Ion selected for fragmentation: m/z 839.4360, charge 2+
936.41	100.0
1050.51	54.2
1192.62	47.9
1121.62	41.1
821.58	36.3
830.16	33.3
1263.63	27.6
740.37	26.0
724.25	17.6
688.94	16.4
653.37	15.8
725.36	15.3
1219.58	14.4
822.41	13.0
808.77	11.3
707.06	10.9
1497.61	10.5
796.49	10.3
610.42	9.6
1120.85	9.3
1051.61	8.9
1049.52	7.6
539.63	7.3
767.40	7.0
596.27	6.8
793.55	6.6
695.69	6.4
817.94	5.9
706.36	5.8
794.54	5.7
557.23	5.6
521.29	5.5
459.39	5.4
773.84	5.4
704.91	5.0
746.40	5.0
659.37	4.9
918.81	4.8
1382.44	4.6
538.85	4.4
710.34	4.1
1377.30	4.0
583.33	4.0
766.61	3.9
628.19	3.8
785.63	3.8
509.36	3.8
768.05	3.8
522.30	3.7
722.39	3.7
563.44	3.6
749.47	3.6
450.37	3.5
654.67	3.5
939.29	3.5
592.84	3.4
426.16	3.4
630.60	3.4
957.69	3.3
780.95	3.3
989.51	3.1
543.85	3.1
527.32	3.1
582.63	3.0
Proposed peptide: TSILAAANPVSGHYDR[Label:13C(6)] (very strong)
PTMs: a heavy SILAC label on R16
Elemental formula: C66[13C]6H114N22O24
Calculated mass: 1676.8578 Da
Error: -0.2 ppm
Matched intensity: 59%
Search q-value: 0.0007
Measured neutral mass: 1676.857 Da
Stretches of unproven order: T1-I3, P9-V10, Y14-D15
Assignments: 459.39 = y3, 557.23 = b6, 596.27 = y4, 610.42 = b7-H2O or b13++, 653.37 = y5, 688.94 = y13++, 722.39 = y6-H2O, 740.37 = y6, 830.16 = parent-H2O++, 936.41 = y8, 1050.51 = y9, 1051.61 = y9 isotope, 1121.62 = y10, 1192.62 = y11, 1219.58 = b13, 1263.63 = y12, 1497.61 = b15

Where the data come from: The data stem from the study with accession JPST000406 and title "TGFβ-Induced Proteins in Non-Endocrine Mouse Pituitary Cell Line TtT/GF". The sample is from Mus musculus. The sample: strain: TtT/GF; material: cultured cells; silac mix: vehicle (light) and SB431542 TGFβ receptor I inhibitor (heavy); fraction: fraction 14. Proteolysis was carried out with trypsin. Data acquired on LTQ Orbitrap. Fragment masses are of low resolution, good to about 0.5 m/z.